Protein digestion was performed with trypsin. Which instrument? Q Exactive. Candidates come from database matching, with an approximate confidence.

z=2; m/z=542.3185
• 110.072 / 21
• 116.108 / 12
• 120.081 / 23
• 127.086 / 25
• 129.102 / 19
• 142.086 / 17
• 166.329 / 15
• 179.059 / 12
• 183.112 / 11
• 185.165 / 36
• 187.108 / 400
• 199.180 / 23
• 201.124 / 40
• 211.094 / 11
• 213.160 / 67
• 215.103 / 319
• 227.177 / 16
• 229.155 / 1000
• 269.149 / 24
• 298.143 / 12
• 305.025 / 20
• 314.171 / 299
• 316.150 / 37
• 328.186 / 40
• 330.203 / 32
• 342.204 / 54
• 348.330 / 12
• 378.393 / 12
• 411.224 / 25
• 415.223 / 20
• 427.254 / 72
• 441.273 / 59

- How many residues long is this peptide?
  10 amino acid residues.

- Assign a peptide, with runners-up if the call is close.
  DVVLLDVTPL (confident)

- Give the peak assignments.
  183.112 -> int VT-H2O; 185.165 -> int VL-CO; 187.108 -> a2+; 199.180 -> int LL-CO; 201.124 -> int VT; 213.160 -> int VL; 215.103 -> b2+; 227.177 -> int LL; 229.155 -> y2+; 298.143 -> int DVT-H2O; 314.171 -> b3+; 316.150 -> int DVT; 328.186 -> int LDV; 330.203 -> y3+; 342.204 -> int LLD; 427.254 -> b4+; 441.273 -> int VLLD